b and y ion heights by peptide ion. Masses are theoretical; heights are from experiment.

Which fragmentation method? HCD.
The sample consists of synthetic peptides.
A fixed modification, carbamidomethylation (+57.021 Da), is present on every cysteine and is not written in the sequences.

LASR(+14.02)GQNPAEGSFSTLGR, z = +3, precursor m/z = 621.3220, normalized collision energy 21
185.1284 [3] (b2)
232.1404 [7] (y2)
340.6899 [3] (y6++)
345.2245 [5] (y3)
371.2037 [14] (b7++)
384.2060 [4] (y7++)
412.7167 [3] (y8++)
419.7301 [36] (b8++)
446.2722 [12] (y4)
455.2487 [96] (b9++)
477.2380 [10] (y9++)
519.7700 [100] (b10++)
533.3042 [50] (y5)
548.2807 [41] (b11++)
561.2829 [44] (y11++)
591.7968 [42] (b12++)
618.3044 [4] (y12++)
627.3573 [5] (b6)
665.3309 [15] (b13++)
680.3726 [44] (y6)
708.8469 [9] (b14++)
741.4002 [41] (b7)
759.3708 [3] (b15++)
767.4046 [33] (y7)
815.9128 [2] (b16++)
824.4261 [96] (y8)
839.4188 [7] (y16++)
844.4235 [1] (b17++)
874.9374 [3] (y17++)
909.4901 [11] (b9)
953.4687 [87] (y9)
1024.5059 [7] (y10)
1038.5327 [4] (b10)
1095.5542 [3] (b11)
1121.5586 [4] (y11)
1182.5862 [1] (b12)

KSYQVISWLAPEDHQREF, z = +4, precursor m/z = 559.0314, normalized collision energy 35
166.0863 [27] (y1)
216.1343 [2] (b2)
254.1317 [3] (b4++)
303.6659 [2] (b5++)
353.1614 [3] (y8+++)
358.6774 [4] (y5++)
379.1976 [1] (b3)
403.7240 [5] (b7++)
416.1908 [4] (y6++)
451.2299 [4] (y3)
480.7121 [4] (y7++)
507.2562 [16] (b4)
529.2385 [100] (y8++)
564.7571 [50] (y9++)
579.2885 [8] (y4)
606.3246 [46] (b5)
621.2991 [17] (y10++)
714.3387 [4] (y11++)
716.3475 [14] (y5)
719.4086 [6] (b6)
757.8548 [8] (y12++)
806.4407 [6] (b7)
831.3744 [6] (y6)
960.4170 [5] (y7)
992.5200 [3] (b8)
1057.4697 [25] (y8)
1128.5068 [9] (y9)
1241.5909 [2] (y10)

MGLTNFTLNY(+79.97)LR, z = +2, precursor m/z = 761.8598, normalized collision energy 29
175.1190 [24] (y1)
189.0692 [11] (b2)
302.1533 [12] (b3)
403.2010 [7] (b4)
645.2756 [34] (y4)
758.3597 [42] (y5)
859.4073 [100] (y6)
1006.4758 [57] (y7)
1120.5187 [43] (y8)
1221.5664 [36] (y9)

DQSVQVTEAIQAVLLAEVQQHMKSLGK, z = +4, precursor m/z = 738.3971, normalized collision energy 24
159.1128 [8] (y3++)
244.0928 [75] (b2)
331.1248 [25] (b3)
404.2504 [8] (y4)
430.1932 [17] (b4)
527.9642 [4] (y14+++)
528.7845 [4] (y9++)
558.2518 [17] (b5)
560.9871 [4] (y15+++)
578.3188 [8] (y10++)
627.3522 [17] (y17+++)
642.8401 [21] (y11++)
657.3203 [29] (b6)
663.3858 [4] (y6)
665.0469 [8] (y18+++)
678.3586 [71] (y12++)
734.9007 [100] (y13++)
758.3679 [8] (b7)
765.4227 [25] (y21+++)
791.4427 [96] (y14++)
800.4447 [4] (y7)
840.9769 [79] (y15++)
841.1317 [29] (y23+++)
849.7794 [12] (b23+++)
876.4955 [88] (y16++)
887.4105 [12] (b8)
903.1652 [8] (y25+++)
940.5248 [100] (y17++)
958.4476 [38] (b9)
997.0668 [33] (y18++)
1032.5853 [25] (y19++)
1071.5317 [8] (b10)
1097.1067 [17] (y20++)
1147.6305 [33] (y21++)
1197.1647 [12] (y22++)

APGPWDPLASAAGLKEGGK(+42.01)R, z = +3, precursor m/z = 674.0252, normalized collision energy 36
169.0972 [10] (b2)
175.1190 [9] (y1)
226.1186 [2] (b3)
358.7061 [8] (y6++)
402.2459 [2] (y3)
443.7589 [3] (y8++)
459.2674 [29] (y4)
479.2774 [6] (y9++)
558.3120 [11] (y11++)
588.3100 [40] (y5)
593.8306 [25] (y12++)
624.2776 [8] (b6)
698.8990 [100] (y14++)
716.4050 [32] (y6)
721.3304 [2] (b7)
756.4125 [28] (y15++)
829.4890 [12] (y7)
834.4145 [8] (b8)
849.4521 [14] (y16++)
886.5105 [43] (y8)
897.9785 [7] (y17++)
926.4892 [13] (y18++)
957.5476 [32] (y9)
1028.5847 [17] (y10)
1115.6167 [35] (y11)
1186.6538 [25] (y12)
1299.7379 [7] (y13)
1396.7906 [22] (y14)
1511.8176 [3] (y15)

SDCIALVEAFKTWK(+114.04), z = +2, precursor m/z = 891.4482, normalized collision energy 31
203.0663 [7] (b2)
261.1557 [61] (y1)
363.0969 [100] (b3)
447.2350 [40] (y2)
476.1810 [29] (b4)
547.2181 [73] (b5)
660.3021 [42] (b6)
676.3777 [51] (y4)
759.3705 [13] (b7)
761.3740 [2] (b13++)
823.4461 [40] (y5)
888.4131 [7] (b8)
894.4832 [45] (y6)
959.4503 [5] (b9)
1023.5258 [91] (y7)
1106.5187 [4] (b10)
1122.5942 [76] (y8)
1235.6783 [38] (y9)
1306.7155 [45] (y10)
1335.6613 [5] (b12)
1419.7994 [5] (y11)

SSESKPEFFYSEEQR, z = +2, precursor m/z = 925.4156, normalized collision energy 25
175.0713 [2] (b2)
175.1190 [2] (y1)
303.1775 [7] (y2)
304.1139 [6] (b3)
391.1460 [24] (b4)
432.2201 [5] (y3)
519.2409 [25] (b5)
520.2402 [1] (b9++)
561.2627 [2] (y4)
648.2947 [8] (y5)
666.2988 [3] (y10++)
730.3463 [9] (y11++)
745.3363 [2] (b7)
773.8622 [28] (y12++)
811.3581 [9] (y6)
838.3597 [7] (b14++)
892.4047 [6] (b8)
958.4265 [10] (y7)
1039.4731 [6] (b9)
1105.4949 [7] (y8)
1202.5364 [2] (b10)
1331.5902 [100] (y10)
1418.6111 [3] (b12)

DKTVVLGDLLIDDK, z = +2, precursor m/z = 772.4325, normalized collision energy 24
147.1128 [8] (y1)
244.1292 [42] (b2)
262.1397 [25] (y2)
345.1768 [20] (b3)
357.2133 [5] (b7++)
377.1667 [26] (y3)
444.2453 [35] (b4)
490.2508 [16] (y4)
543.3137 [35] (b5)
603.3348 [7] (y5)
656.3978 [48] (b6)
713.4192 [7] (b7)
714.9191 [21] (y13++)
716.4189 [14] (y6)
828.4462 [8] (b8)
831.4458 [10] (y7)
888.4673 [100] (y8)
941.5302 [7] (b9)
1001.5513 [86] (y9)
1054.6143 [12] (b10)
1100.6198 [82] (y10)
1167.6984 [12] (b11)
1199.6882 [37] (y11)
1282.7253 [26] (b12)
1300.7358 [56] (y12)
1397.7522 [5] (b13)

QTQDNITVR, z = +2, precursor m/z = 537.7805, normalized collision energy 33
175.1190 [58] (y1)
230.1135 [16] (b2)
274.1874 [24] (y2)
375.2350 [100] (y3)
423.2274 [2] (y7++)
473.7513 [2] (y8++)
488.3191 [36] (y4)
602.3621 [70] (y5)
717.3890 [91] (y6)
845.4476 [81] (y7)
946.4952 [20] (y8)

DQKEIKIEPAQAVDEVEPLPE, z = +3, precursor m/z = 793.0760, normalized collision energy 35
148.0604 [2] (y1)
244.0928 [3] (b2)
245.1132 [100] (y2)
455.2500 [2] (y4)
501.2303 [3] (b4)
614.3144 [4] (b5)
640.8459 [1] (b11++)
676.3644 [3] (b12++)
725.8986 [2] (b13++)
783.4121 [5] (b14++)
847.9334 [5] (b15++)
855.4935 [2] (b7)
897.4677 [1] (b16++)
961.9889 [2] (b17++)
984.5360 [3] (b8)

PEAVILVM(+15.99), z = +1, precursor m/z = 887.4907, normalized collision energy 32
166.0532 [14] (y1)
227.1026 [20] (b2)
265.1216 [18] (y2)
298.1397 [67] (b3)
378.2057 [7] (y3)
397.2082 [100] (b4)
491.2898 [7] (y4)
510.2922 [59] (b5)
623.3763 [39] (b6)
722.4447 [5] (b7)

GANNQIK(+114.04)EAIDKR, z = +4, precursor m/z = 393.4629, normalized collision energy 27
129.0659 [39] (b2)
175.1190 [35] (y1)
243.1088 [12] (b3)
266.1661 [7] (y4++)
301.6847 [25] (y5++)
303.2139 [40] (y2)
325.1857 [12] (y7+++)
357.1517 [20] (b4)
362.8804 [13] (y8+++)
366.2060 [19] (y6++)
405.5666 [5] (y9+++)
418.2408 [70] (y3)
443.5809 [17] (y10+++)
481.5952 [6] (y11+++)
485.2103 [8] (b5)
487.2749 [100] (y7++)
505.2742 [4] (y12+++)
531.3250 [34] (y4)
543.8170 [59] (y8++)
602.3621 [44] (y5)
607.8462 [28] (y9++)
664.8677 [34] (y10++)
731.4046 [40] (y6)
973.5425 [6] (y7)

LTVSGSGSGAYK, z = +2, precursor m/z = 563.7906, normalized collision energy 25
147.1128 [1] (y1)
215.1390 [41] (b2)
310.1761 [3] (y2)
314.2074 [3] (b3)
401.2395 [8] (b4)
407.1905 [1] (y9++)
438.2347 [2] (y4)
456.7247 [21] (y10++)
458.2609 [1] (b5)
507.2485 [6] (y11++)
525.2667 [2] (y5)
582.2882 [8] (y6)
669.3203 [10] (y7)
726.3417 [43] (y8)
813.3737 [100] (y9)
912.4421 [78] (y10)
1013.4898 [13] (y11)